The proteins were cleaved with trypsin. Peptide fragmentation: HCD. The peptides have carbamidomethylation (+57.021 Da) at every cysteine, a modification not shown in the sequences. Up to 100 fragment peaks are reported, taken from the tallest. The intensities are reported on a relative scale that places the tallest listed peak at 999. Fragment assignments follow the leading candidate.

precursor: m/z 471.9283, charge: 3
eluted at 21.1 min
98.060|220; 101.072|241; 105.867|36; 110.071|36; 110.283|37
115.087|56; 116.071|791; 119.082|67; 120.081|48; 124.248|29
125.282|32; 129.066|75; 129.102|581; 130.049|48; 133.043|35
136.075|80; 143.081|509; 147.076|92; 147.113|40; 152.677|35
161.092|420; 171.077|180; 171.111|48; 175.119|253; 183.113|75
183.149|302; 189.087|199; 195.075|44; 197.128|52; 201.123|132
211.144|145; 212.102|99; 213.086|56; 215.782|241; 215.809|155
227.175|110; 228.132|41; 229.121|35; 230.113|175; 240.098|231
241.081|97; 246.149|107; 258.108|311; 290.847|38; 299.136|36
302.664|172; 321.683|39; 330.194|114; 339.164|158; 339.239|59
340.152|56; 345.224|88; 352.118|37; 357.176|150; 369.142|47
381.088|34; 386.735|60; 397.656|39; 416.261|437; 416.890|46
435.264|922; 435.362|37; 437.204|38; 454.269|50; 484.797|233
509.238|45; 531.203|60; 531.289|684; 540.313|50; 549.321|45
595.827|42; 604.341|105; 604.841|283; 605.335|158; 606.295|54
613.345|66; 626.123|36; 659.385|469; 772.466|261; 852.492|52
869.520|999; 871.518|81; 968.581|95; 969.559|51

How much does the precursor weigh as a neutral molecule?
1412.763 Da, from (m/z − 1.00728) × 3.

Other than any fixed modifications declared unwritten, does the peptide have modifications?
No, none.

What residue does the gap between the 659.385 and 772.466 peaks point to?
With a residue mass of 113.084, leucine or isoleucine (L/I) matches the gap of 113.081.

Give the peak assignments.
175.119 y1 +R, 345.224 y3 +VA, 416.261 y4 +A, 531.289 y5 +D, 659.385 y6 +K, 330.194 y6²⁺, 772.466 y7 +L, 386.735 y7²⁺, 869.520 y8 +P, 435.264 y8²⁺, 968.581 y9 +V, 484.797 y9²⁺, 549.321 y10²⁺ +E, 613.345 y11²⁺ +Q, 189.087 b2 +ST, 321.683 y6-NH3²⁺, 852.492 y8-NH3, 540.313 y10-H2O²⁺, 604.341 y11-H2O²⁺, 604.841 y11-NH3²⁺, 171.077 b2-H2O, 299.136 b3-H2O, 161.092 a2, 171.111 AV internal, 183.149 PL-CO internal, 197.128 VP internal, 211.144 PL internal, 212.102 TQ-H2O internal, 230.113 TQ internal, 240.098 QE-H2O internal, 258.108 QE internal, 339.164 QEV-H2O internal, 339.239 PLK internal, 357.176 QEV internal, 454.269 PLKD internal, 101.072 imm Q

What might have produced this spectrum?
STQEVPLKDAVAR (0.99)